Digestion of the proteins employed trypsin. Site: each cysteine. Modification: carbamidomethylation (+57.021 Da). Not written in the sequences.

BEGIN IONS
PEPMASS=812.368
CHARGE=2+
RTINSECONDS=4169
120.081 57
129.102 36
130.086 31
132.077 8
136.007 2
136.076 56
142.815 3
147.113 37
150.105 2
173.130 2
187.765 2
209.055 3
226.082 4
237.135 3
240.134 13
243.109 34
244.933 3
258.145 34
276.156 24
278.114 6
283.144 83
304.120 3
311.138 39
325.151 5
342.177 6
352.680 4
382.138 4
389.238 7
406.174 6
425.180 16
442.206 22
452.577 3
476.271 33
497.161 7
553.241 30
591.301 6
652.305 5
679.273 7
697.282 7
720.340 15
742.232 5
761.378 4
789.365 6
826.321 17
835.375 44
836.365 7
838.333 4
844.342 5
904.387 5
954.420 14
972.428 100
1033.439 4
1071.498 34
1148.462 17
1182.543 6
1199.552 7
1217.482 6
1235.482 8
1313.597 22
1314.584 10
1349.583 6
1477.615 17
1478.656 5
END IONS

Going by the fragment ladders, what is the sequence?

The precursor at m/z 812.368 with charge 2+ has a neutral mass of 1622.721 Da.

y ions, from the C-terminus, starting at water plus a proton (19.018):
y1 147.113: +128.095 = K
y2 276.156: +129.043 = E
y3 389.238: +113.082 = L/I
y4 476.271: +87.033 = S
y5 591.301: +115.030 = D
y6 720.340: +129.039 = E
y7 835.375: +115.035 = D
y8 972.428: +137.053 = H
y9 1071.498: +99.070 = V
y10 1199.552: +128.054 = Q
y11 1313.597: +114.045 = N
Last y ion to whole peptide (MH+): 310.13 = tentatively F + Y, order unknown

b ions, from the N-terminus, starting at a proton (1.007):
b2 311.138: +310.131 = tentatively F + Y, order unknown
b3 425.180: +114.042 = N
b4 553.241: +128.061 = Q
b5 652.305: +99.064 = V
b6 789.365: +137.060 = H
b7 904.387: +115.022 = D
b8 1033.439: +129.052 = E
b9 1148.462: +115.023 = D
b10 1235.482: +87.020 = S
b12 1477.615: +242.133 = tentatively E + L/I, or K + N, order unknown
How far from the last b ion to MH+ minus water? 128.10 = K

These singly charged ions give only part of the sequence: [310.131 Da]NQVHDEDSLEK. L is written for L/I.

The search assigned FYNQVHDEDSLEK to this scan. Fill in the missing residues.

310.131 Da is FY, whose residues add up to 310.132.
Total: 1622.721 Da calculated, 1622.721 Da from the precursor.

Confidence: very high
Peak identities: 120.081 = immonium F; 129.102 = y(1)-H2O; 130.086 = y(1)-NH3; 136.076 = immonium Y; 147.113 = y(1); 237.135 = internal VH; 243.109 = internal NQ; 258.145 = y(2)-H2O; 276.156 = y(2); 278.114 = internal YN; 283.144 = a(2); 311.138 = b(2); 342.177 = internal NQV; 382.138 = internal HDE; 389.238 = y(3); 406.174 = internal YNQ; 425.180 = b(3); 476.271 = y(4); 497.161 = internal HDED; 553.241 = b(4); 591.301 = y(5); 652.305 = b(5); 720.340 = y(6); 789.365 = b(6); 835.375 = y(7); 904.387 = b(7); 954.420 = y(8)-H2O; 972.428 = y(8); 1033.439 = b(8); 1071.498 = y(9); 1148.462 = b(9); 1182.543 = y(10)-NH3; 1199.552 = y(10); 1217.482 = b(10)-H2O; 1235.482 = b(10); 1313.597 = y(11); 1477.615 = b(12)